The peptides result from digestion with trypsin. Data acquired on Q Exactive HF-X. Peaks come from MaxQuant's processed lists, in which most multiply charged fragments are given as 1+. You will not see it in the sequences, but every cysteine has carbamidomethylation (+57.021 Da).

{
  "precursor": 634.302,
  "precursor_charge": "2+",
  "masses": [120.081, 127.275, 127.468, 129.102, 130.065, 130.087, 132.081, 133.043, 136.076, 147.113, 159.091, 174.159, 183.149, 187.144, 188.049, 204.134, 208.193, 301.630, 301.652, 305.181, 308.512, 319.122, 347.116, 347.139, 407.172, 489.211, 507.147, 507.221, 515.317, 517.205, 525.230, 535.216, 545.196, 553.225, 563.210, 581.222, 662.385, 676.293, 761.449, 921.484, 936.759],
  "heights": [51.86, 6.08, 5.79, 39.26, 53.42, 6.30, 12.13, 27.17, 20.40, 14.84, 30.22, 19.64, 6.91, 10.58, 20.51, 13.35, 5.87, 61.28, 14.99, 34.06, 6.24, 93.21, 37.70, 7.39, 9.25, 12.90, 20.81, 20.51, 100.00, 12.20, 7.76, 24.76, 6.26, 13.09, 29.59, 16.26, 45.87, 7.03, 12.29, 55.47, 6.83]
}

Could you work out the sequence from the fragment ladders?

Precursor neutral mass is 1266.589 Da (m/z 634.302, charge state 2+).

Starting from water plus a proton (19.018), the y series reads from the C-terminus:
y1 147.113: +128.095 = K
y2 204.134: +57.021 = G
y3 305.181: +101.047 = T
y5 515.317: +210.136 = possibly L/I + P
y6 662.385: +147.068 = F
y7 761.449: +99.064 = V
y8 921.484: +160.035 = C(+57.02)
Step from the last y ion to MH+: 346.11 = possibly C(+57.02) + W

b series | from N-terminus | start H+ (1.007):
b2 347.116: +346.109 = possibly C(+57.02) + W
b3 507.147: +160.031 = C(+57.02)

The steps fix <gap 346.109>CVF<gap 210.136>TGK, where a mass stands for residues that they leave open.

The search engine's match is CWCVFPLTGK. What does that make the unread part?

Gap 346.109 -> C(+57.02)W (346.110)
Gap 210.136 -> PL (210.137)
Peptide mass: 1266.589 Da (calculated).

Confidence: 99%
Peak annotations: {"120.08": "immonium F", "129.10": "y1-H2O", "130.09": "y1-NH3", "133.04": "a1", "147.11": "y1", "159.09": "immonium W", "204.13": "y2", "305.18": "y3", "319.12": "a2", "347.12": "b2", "407.17": "internal CVF", "507.15": "b3", "515.32": "y5", "662.39": "y6", "761.45": "y7", "921.48": "y8"}